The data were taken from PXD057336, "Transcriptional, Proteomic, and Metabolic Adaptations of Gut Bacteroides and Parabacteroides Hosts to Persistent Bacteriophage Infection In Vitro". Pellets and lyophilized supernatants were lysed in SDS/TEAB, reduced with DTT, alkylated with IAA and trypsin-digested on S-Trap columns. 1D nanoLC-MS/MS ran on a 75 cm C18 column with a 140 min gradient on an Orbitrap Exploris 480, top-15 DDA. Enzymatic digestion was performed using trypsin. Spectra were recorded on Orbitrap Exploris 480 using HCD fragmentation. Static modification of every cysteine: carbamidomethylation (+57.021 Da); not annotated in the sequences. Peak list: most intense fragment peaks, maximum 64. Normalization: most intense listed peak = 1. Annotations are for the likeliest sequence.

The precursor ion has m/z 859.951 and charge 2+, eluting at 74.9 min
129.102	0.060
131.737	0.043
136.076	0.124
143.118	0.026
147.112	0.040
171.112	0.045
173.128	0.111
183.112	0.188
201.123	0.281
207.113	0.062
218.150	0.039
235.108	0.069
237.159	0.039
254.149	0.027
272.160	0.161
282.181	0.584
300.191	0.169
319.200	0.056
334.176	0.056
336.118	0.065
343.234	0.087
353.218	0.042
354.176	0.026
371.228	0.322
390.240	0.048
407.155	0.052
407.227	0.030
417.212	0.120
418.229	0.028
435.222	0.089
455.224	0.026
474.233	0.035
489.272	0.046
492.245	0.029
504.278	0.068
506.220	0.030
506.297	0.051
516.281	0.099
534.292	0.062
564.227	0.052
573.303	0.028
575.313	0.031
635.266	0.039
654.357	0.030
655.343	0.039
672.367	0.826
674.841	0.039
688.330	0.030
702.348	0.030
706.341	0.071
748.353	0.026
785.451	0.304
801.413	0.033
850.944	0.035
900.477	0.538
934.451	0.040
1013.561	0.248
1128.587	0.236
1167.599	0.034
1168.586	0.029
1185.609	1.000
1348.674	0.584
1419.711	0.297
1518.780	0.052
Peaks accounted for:
147.112: y_1
218.150: y_2
319.200: y_3
504.278: y_5
575.313: y_6
672.367: y_7
785.451: y_8
900.477: y_9
1013.561: y_10
1128.587: y_11
1185.609: y_12
1348.674: y_13
674.841: y_13++
1419.711: y_14
1518.780: y_15
201.123: b_2
300.191: b_3
371.228: b_4
534.292: b_5
706.341: b_7
934.451: b_9
129.102: y_1-H2O
654.357: y_7-H2O
655.343: y_7-NH3
1167.599: y_12-H2O
1168.586: y_12-NH3
183.112: b_2-H2O
282.181: b_3-H2O
353.218: b_4-H2O
516.281: b_5-H2O
573.303: b_6-H2O
688.330: b_7-H2O
801.413: b_8-H2O
173.128: a_2
343.234: a_4
506.297: a_5
850.944: prec-H2O++
143.118: internal-VA-CO
171.112: internal-VA
207.113: internal-AY-CO
235.108: internal-AY
254.149: internal-TVA-H2O
272.160: internal-TVA
334.176: internal-VAY
336.118: internal-YGD
354.176: internal-PANA
407.155: internal-AYGD
435.222: internal-TVAY
455.224: internal-PANAT
136.076: imm(Y)
Best candidate: VTVAYGDIDLPANATAK (0.99)
Modifications: none; Molecular formula: C76H123N19O26; Calculated mass: 1717.8887 Da; Observed mass: 1717.887 Da; Order not shown by the fragments: V1-T2, N13-A14